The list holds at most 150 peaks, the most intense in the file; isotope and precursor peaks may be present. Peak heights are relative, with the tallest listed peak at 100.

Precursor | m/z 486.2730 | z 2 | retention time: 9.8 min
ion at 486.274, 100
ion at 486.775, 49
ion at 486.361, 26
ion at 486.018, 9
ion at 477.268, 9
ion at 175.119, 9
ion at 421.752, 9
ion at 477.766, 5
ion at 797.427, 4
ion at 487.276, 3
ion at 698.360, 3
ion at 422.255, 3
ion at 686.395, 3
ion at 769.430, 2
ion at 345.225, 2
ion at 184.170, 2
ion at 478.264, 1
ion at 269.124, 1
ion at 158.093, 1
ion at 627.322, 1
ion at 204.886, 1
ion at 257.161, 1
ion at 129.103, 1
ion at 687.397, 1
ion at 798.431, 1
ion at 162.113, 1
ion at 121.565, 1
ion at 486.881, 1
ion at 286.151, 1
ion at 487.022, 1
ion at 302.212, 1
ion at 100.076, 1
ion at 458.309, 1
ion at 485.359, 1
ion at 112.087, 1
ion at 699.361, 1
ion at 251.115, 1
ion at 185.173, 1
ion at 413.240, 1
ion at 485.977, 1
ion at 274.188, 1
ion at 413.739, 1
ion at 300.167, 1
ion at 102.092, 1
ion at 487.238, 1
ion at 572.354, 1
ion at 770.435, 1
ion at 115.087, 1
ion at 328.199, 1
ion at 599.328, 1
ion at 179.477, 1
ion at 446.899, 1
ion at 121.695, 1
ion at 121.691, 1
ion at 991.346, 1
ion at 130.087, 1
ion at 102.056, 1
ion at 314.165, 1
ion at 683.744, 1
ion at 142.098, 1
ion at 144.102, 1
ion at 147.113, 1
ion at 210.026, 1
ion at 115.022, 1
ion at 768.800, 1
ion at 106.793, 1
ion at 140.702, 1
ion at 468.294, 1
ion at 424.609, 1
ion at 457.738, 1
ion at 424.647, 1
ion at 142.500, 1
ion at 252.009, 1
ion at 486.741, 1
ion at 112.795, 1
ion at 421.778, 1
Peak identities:
102.06 a1
112.09 Imm-R-17
158.09 y1-17
175.12 y1
257.16 y2-17
269.12 b2-17
274.19 y2
286.15 b2
314.17 b5^2+
328.20 y3-17
345.23 y3
413.24 y7-17^2+
413.74 y7-17^2+ 13C
421.75 y7^2+
422.26 y7^2+ 13C
458.31 y4
477.27 precursor-18^2+
477.77 precursor-18^2+ 13C
478.26 precursor-18^2+ 13C2
486.27 precursor^2+
486.78 precursor^2+ 13C
572.35 y5
599.33 a5
627.32 b5
686.40 y6
687.40 y6 13C
698.36 b6
699.36 b6 13C
769.43 a7
770.44 a7 13C
797.43 b7
798.43 b7 13C
Putative peptide: ERNNIAVR - near certain, 99%
Calculated monoisotopic mass: 970.5308 Da | Backbone bonds with an ion: 7 of 7 | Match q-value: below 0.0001

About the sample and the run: Organism of origin: Homo sapiens. Experimental condition: strain: NB4; material: cells; extract: neutravidin pulldown of biotinylated proteins; method: BioID, label-free DDA, Q Exactive HF-X. Protease: trypsin. Fragmented by HCD.